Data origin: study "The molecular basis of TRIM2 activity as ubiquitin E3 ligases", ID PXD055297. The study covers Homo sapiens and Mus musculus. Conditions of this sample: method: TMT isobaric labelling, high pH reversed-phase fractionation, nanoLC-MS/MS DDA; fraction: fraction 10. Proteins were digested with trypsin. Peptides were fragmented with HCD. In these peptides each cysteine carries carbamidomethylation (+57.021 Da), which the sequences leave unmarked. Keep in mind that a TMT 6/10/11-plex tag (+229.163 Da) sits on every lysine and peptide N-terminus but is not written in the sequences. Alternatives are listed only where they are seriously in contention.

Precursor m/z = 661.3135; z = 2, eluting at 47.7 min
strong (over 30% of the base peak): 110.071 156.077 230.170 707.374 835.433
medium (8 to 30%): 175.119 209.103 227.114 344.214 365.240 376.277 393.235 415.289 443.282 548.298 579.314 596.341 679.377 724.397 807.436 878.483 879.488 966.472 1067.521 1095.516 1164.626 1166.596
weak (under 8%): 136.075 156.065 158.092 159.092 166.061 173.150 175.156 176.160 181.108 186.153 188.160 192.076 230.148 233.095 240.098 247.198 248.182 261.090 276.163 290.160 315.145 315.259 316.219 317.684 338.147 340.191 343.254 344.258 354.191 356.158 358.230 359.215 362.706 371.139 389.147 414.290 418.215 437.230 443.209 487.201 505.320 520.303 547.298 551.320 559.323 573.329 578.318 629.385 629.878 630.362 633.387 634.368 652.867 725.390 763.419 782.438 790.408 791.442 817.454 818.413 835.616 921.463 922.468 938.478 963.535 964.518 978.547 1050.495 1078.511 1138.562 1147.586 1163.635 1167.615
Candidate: YWQQMEAH [almost certain, 99%]
Backbone bonds with an ion: 7 of 7
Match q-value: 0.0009
Observed mass: 1320.612 Da
Cleavage: one end was not made by the enzyme
Order taken from the database: none
Peak identities: 110.071 is imm. H | 136.075 is imm. Y | 156.077 is y1 | 159.092 is imm. W | 209.103 is y2-H2O | 227.114 is y2 | 230.170 is cleaved tag | 233.095 is int. ME-CO | 261.090 is int. ME | 315.145 is int. WQ | 338.147 is y3-H2O | 356.158 is y3 | 365.240 is a1 | 371.139 is int. QME-H2O | 389.147 is int. QME | 393.235 is b1 | 487.201 is y4 | 551.320 is a2 | 579.314 is b2 | 679.377 is a3 | 707.374 is b3 | 807.436 is a4 | 818.413 is b4-NH3 | 835.433 is b4 | 938.478 is a5 | 966.472 is b5 | 1067.521 is a6 | 1095.516 is b6